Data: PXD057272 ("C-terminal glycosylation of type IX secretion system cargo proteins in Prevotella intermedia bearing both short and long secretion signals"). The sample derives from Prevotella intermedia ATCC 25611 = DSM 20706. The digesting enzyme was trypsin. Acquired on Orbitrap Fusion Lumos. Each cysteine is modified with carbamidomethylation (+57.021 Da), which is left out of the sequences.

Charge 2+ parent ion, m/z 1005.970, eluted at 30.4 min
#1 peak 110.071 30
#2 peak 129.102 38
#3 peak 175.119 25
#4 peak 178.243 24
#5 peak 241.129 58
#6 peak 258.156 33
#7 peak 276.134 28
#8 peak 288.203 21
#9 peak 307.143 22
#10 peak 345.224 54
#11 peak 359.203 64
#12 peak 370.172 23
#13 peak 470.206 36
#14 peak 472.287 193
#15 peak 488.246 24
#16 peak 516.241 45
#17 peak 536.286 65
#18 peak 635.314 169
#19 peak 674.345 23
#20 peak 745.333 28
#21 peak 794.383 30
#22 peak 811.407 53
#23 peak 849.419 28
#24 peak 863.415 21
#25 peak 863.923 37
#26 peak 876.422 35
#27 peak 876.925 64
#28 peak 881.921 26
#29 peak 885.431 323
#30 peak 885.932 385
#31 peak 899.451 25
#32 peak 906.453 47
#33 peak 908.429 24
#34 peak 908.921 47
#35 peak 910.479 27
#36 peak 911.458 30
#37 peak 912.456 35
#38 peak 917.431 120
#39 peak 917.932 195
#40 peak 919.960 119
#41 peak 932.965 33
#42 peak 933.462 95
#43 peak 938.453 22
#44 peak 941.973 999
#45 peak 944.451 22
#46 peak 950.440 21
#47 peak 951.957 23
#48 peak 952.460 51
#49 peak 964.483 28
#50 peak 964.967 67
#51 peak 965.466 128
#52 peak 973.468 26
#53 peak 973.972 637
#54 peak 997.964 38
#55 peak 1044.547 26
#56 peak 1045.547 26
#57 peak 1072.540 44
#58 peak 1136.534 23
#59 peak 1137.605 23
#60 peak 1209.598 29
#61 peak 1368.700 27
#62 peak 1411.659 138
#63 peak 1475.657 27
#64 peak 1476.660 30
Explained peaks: 110.071 is imm. H, 241.129 is b2-NH3, 258.156 is b2, 288.203 is y2, 359.203 is a3, 370.172 is b3-NH3, 472.287 is y4-CH4SO, 488.246 is a4, 516.241 is b4, 536.286 is y4, 674.345 is y6-CH4SO, 811.407 is y7-CH4SO, 910.479 is y8-CH4SO, 973.468 is b8-CH4SO, 973.972 is parent-CH4SO++, 1072.540 is b9-CH4SO, 1136.534 is b9, 1137.605 is y10-CH4SO, 1209.598 is b10-CH4SO, 1411.659 is b12-CH4SO, 1475.657 is b12, 1476.660 is b12 isotope
Possible peptides:
1. TREEFM(+15.99)NLVHSDTM(+15.99)RI	fairly high, 90%
Elemental formula: C83H135N25O29S2 | Intensity explained: 31% | Cleavages seen: 5 of 15 | Organism: Prevotella intermedia | Neutral mass: 2009.925 Da | Residues whose order the peaks leave open: T1-R2, F5-V9, H10-D12, T13-M14, R15-I16